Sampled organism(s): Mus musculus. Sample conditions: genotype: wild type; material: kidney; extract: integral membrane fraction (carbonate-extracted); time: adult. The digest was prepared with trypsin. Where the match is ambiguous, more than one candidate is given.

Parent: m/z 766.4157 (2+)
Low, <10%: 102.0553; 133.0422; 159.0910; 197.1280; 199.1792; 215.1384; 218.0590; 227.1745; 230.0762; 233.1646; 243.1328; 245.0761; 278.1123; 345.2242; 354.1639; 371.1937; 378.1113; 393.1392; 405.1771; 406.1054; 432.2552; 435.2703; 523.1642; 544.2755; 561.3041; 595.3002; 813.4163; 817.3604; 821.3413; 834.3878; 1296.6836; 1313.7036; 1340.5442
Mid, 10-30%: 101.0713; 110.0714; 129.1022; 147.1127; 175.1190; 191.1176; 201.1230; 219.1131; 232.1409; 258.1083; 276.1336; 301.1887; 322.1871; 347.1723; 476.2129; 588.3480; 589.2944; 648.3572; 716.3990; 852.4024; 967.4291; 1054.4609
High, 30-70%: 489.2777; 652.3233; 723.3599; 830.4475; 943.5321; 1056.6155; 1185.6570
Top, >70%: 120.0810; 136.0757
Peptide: AFQELLNQVGSLGR
Confidence: 99%
Mods: none | Formula: C67H110N20O21 | Monoisotopic mass: 1530.8154 Da | Share of listed intensity explained: 61% | Measured neutral mass: 1530.817 Da
Peak annotations: [(120.0810, "Imm-F"), (830.4475, "y8+"), (943.5321, "y9+"), (489.2777, "y5+"), (1056.6155, "y10+"), (1185.6570, "y11+"), (101.0713, "Imm-Q"), (588.3480, "y6+"), (175.1190, "y1+"), (191.1176, "a2+"), (476.2129, "b4+"), (258.1083, "internal-QE"), (716.3990, "y7+"), (219.1131, "b2+"), (589.2944, "b5+"), (648.3572, "y12-H2O++"), (347.1723, "b3+"), (232.1409, "y2+"), (276.1336, "internal-FQ"), (201.1230, "internal-SL"), (371.1937, "internal-QEL"), (345.2242, "y3+"), (243.1328, "internal-EL"), (432.2552, "y4+"), (215.1384, "internal-EL-CO"), (1313.7036, "y12+"), (199.1792, "internal-LL-CO"), (102.0553, "Imm-E"), (813.4163, "y8-NH3+"), (561.3041, "a5+"), (405.1771, "internal-FQE"), (227.1745, "internal-LL"), (1296.6836, "y12-NH3+")]